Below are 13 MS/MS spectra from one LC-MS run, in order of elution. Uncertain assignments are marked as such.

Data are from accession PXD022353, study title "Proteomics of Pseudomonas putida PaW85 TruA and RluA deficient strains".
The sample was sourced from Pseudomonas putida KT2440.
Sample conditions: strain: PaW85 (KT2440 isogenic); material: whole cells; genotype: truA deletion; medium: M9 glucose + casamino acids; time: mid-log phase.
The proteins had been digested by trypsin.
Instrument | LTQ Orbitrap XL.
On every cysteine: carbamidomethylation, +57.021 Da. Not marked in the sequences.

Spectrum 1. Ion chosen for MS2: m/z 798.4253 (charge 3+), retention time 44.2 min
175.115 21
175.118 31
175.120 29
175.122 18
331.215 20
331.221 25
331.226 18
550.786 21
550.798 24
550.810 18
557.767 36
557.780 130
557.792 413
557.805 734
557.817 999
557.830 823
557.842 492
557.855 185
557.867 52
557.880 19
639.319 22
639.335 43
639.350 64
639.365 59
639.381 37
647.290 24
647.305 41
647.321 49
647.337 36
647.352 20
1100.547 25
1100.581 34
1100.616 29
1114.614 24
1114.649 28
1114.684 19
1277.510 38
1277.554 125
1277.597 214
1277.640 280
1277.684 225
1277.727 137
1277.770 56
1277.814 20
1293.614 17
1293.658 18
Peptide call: RVQLTEAGMIFNSRCIDILR as its M+1 isotope, probability 15% or RVQLTEAGMLFNSRCIDILR as its M+1 isotope, probability 15% or IYLNTPERLSILDPHWNRR, probability 10%
Marked peaks for the first candidate:
y1: 175.12
y10++: 647.34
b19-H2O++: 1100.58
y10: 1293.66

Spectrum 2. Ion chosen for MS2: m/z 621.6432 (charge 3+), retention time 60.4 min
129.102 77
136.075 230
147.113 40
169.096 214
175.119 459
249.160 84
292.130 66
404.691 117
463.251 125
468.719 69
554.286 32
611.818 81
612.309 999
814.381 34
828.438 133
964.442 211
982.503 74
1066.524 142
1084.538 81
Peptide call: AEHGYIHAGPPGAGHYVK as its M+2 isotope, probability 90%
Marked peaks:
y1-H2O: 129.10
imm. Y: 136.08
y1: 147.11
b7++: 404.69
y9++: 463.25
b9++: 468.72
y16+++: 554.29
y8: 828.44
y10: 982.50

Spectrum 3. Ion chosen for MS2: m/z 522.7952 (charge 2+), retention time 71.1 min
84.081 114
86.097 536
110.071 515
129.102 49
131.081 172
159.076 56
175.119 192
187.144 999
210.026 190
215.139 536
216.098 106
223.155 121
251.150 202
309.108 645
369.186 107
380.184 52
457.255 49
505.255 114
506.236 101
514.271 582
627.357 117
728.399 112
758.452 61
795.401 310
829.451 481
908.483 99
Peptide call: TLTTLGPQGR as its M+1 isotope, probability 99%
Marked peaks:
imm. L/I: 86.10
y1: 175.12
a2: 187.14
b2: 215.14
y4: 457.26
y5: 514.27
y6: 627.36
y7: 728.40
y8: 829.45

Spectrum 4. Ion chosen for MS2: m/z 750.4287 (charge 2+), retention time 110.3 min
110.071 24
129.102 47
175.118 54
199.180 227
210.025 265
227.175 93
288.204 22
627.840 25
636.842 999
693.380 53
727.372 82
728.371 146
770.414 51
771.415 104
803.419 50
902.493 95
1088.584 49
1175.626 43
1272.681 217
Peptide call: ILPSSVVNDAVKEK as its M+1 isotope, probability 90%
Marked peaks:
y1-H2O: 129.10
a2: 199.18
b2: 227.18
y12-H2O++: 627.84
y12++: 636.84
y13++: 693.38
y7: 803.42
y8: 902.49
y10: 1088.58
y11: 1175.63
y12: 1272.68

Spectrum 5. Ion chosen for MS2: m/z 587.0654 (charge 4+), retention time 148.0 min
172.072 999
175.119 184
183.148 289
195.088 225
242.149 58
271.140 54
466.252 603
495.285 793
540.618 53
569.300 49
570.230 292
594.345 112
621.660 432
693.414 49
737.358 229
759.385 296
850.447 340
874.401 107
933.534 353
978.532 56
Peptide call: GNVPLPFHLTYDPAQVKPGHR as its M+2 isotope, probability 90%
Marked peaks:
b2: 172.07
y1: 175.12
int. GH: 195.09
b3: 271.14
y4: 466.25
y9++: 495.29
y5: 594.35
y16+++: 621.66
y6: 693.41
int. PFHLTY: 759.39

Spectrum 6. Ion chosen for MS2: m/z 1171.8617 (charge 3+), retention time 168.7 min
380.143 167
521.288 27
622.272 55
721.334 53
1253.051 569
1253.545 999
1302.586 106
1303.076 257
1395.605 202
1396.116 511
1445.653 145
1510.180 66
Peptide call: TYDLEVWVPSQDKYREISSCSN(deam)CGDFQAR as its M+2 isotope, probability 50% or TYDLEVWVPSQ(deam)DKYREISSCSNCGDFQAR as its M+2 isotope, probability 25% or TYDLEVWVPSQDKYREISSCSNCGDFQ(deam)AR as its M+2 isotope, probability 10%
Marked peaks for the first candidate:
b3: 380.14
y4: 521.29
b5: 622.27
b6: 721.33
y21++: 1253.55
y22++: 1303.08
y23++: 1396.12
y24++: 1445.65
y25++: 1510.18

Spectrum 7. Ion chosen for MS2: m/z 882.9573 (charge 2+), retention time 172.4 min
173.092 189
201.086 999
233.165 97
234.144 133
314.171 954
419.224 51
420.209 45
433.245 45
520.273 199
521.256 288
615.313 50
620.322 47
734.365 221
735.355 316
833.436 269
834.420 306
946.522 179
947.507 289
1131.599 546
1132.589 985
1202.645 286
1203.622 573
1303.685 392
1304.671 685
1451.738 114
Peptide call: AELFTAGQLVDVTGQ(deam)SK, probability 85% or AELFTAGQ(deam)LVDVTGQSK, probability 5%
Marked peaks for the first candidate:
a2: 173.09
b2: 201.09
y2: 234.14
b3: 314.17
y4: 420.21
int. LFTA: 433.25
y5: 521.26
b6-H2O: 615.31
y6: 620.32
y7: 735.36
y8: 834.42
y9: 947.51
y11: 1132.59
y12: 1203.62
y13: 1304.67
y14: 1451.74

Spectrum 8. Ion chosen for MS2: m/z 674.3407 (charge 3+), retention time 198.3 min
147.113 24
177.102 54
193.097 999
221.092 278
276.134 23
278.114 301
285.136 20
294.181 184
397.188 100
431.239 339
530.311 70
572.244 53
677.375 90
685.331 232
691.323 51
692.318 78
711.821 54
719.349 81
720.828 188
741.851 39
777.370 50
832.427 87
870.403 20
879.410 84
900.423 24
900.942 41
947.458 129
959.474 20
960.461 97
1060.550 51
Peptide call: HTFGEIFQIDLSDEQIK as its M+1 isotope, probability 90%
Marked peaks:
y1: 147.11
b5: 572.24
b6: 685.33
y6: 719.35
y7: 832.43
y8: 947.46
b8: 960.46
y9: 1060.55

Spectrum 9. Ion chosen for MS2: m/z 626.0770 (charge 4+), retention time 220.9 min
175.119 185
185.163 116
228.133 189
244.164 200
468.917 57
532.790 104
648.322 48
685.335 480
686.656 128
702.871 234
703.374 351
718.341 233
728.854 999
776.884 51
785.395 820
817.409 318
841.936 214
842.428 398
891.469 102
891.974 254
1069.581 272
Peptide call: LGGDEFVVLLSGLEGSREHVEEK as its M+2 isotope, probability 90%
Marked peaks:
b3: 228.13
y11-NH3++: 648.32
y12++: 685.34
b7: 718.34
y13++: 728.85
y14-NH3++: 776.88
y14++: 785.40
b8: 817.41
y15++: 841.94
y16++: 891.47
y16++ M+1: 891.97

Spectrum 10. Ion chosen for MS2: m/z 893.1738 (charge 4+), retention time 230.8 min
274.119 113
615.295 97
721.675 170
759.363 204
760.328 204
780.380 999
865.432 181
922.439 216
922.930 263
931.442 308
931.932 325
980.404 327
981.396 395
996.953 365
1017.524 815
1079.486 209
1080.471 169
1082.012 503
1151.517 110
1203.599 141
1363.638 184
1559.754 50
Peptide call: AAFEHAQAHQQLANWSAMLGLAAAVSEDDTMQR as its M+1 isotope, probability 60%
Marked peaks:
int. WS: 274.12
b20+++: 721.68
b14++: 759.36
y15-NH3++: 780.38
b17-H2O++: 922.44
b17-NH3++: 922.93
b17++: 931.44
y8: 981.40
b18++: 996.95
y9: 1080.47
b20++: 1082.01
y10: 1151.52
y25-NH3++: 1363.64
y15-NH3: 1559.75

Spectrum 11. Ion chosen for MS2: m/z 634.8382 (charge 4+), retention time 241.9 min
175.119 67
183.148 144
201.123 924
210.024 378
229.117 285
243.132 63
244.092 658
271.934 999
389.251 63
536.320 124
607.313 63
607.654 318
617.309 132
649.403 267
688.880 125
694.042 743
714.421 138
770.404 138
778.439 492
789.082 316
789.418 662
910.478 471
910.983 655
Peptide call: LSAQWEHTLVVTATGYEIFTLR as its M+1 isotope, probability 90%
Marked peaks:
y1: 175.12
b2: 201.12
y3: 389.25
y4: 536.32
y5: 649.40
y6: 778.44

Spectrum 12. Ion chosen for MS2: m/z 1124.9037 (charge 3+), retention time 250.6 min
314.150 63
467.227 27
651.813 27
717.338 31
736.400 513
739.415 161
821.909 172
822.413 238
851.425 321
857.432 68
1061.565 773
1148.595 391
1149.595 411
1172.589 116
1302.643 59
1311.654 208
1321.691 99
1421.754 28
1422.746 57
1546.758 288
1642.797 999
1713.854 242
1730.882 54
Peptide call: LIMPGNITFATDSANIAPSFYSPLN(deam)NLAGSFK, probability 85%
Marked peaks:
y7: 736.40
b7: 739.42
y15++: 821.91
y15++ M+1: 822.41
y8: 851.43
y16++: 857.43
y10: 1061.57
y11: 1148.60
y11 M+1: 1149.60
y12: 1311.65
b15: 1546.76
y15: 1642.80
y16: 1713.85
b17: 1730.88

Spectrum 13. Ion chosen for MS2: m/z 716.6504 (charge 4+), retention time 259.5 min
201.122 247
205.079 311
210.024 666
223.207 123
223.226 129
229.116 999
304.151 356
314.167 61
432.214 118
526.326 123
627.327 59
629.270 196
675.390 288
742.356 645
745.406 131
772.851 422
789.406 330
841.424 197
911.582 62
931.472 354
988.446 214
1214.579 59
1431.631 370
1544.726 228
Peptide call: LAELVVDVPSLLANLAELAGESLLAGER as its M+1 isotope, probability 55%
Marked peaks:
b3: 314.17
y4: 432.21
y7: 745.41
y9: 931.47